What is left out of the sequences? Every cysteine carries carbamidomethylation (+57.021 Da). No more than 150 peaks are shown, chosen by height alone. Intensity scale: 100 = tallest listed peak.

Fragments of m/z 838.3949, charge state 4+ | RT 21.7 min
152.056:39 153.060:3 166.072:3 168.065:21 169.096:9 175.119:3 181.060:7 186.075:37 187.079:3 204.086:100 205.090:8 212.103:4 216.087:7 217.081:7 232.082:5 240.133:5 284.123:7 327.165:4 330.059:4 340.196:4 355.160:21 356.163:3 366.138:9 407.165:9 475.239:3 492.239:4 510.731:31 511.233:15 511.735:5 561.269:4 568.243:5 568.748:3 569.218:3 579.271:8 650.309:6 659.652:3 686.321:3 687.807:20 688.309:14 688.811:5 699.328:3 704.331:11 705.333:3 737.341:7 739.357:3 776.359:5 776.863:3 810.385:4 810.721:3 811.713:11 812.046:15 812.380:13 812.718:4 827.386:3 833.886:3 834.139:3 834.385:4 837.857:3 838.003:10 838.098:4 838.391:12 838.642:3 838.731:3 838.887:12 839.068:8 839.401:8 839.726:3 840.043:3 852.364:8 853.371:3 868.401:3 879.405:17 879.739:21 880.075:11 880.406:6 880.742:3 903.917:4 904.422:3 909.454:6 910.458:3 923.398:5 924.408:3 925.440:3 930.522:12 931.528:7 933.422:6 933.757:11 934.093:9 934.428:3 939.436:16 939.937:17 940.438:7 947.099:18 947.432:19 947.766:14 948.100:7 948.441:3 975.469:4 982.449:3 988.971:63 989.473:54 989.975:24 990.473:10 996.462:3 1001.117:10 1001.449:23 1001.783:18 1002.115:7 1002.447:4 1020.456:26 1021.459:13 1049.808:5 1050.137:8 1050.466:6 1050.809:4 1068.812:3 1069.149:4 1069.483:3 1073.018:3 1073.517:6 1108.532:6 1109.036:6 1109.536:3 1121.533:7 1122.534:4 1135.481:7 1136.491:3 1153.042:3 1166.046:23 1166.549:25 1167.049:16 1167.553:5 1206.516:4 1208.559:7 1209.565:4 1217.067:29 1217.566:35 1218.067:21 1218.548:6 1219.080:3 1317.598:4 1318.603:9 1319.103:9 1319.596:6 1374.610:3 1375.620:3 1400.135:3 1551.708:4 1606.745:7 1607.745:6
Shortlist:
* RAGSSASSPPSASSSPHPSAAVPAADPADSASGSSNK (confidence 99%)
Modifications: none; Calculated mass: 3349.5407 Da; Intensity explained: 43%; Backbone bonds with an ion: 17 of 36; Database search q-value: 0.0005; Precursor neutral mass: 3349.550 Da; Order not fixed by the main ion series: R1-S8, P9-S15, P16-H17, P18-S19, P23-A24, G33-N36
Matched peaks:
y5 492.239
y6 579.271
y7 650.309
y8 737.341
y9 852.364
y10 923.398
y11 1020.456
y11++ 510.731
y12 1135.481
y12++ 568.243
y13 1206.516
y15 1374.610
y15++ 687.807
b8 704.331
b15 1317.598
b17 1551.708
b17++ 776.359
b19++ 868.401
b20++ 903.917
b21++ 939.436
b22++ 988.971
b22+++ 659.652
b24++ 1073.018
b25++ 1108.532
b25+++ 739.357
b26++ 1166.046
b36+++ 1068.812
y27-NH3++ 1218.548
b8-H2O 686.321
precursor-H2O++++ 833.886
precursor-NH3++++ 834.139
precursor++++ 838.391
int(PAA) 240.133
int(ADP) 284.123
int(PSAA) 327.165
int(PAAD) 355.160
int(PAAD) iso1 356.163
y11++ iso1 511.233
y11++ iso2 511.735
y12++ iso1 568.748
y15++ iso1 688.309
y15++ iso2 688.811
b8 iso1 705.333
b17++ iso1 776.863
precursor-NH3++++ iso1 834.385
precursor++++ iso1 838.642
y9 iso1 853.371
b20++ iso1 904.422
y10 iso1 924.408
b21++ iso1 939.937
b21++ iso2 940.438
b22++ iso1 989.473
b22++ iso2 989.975
b22++ iso3 990.473
y11 iso1 1021.459
b36+++ iso1 1069.149
b36+++ iso2 1069.483
b24++ iso1 1073.517
b25++ iso1 1109.036
b25++ iso2 1109.536
y12 iso1 1136.491
b26++ iso1 1166.549
b26++ iso2 1167.049
b26++ iso3 1167.553
y15 iso1 1375.620

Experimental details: Digestion: trypsin. Fragmentation | HCD.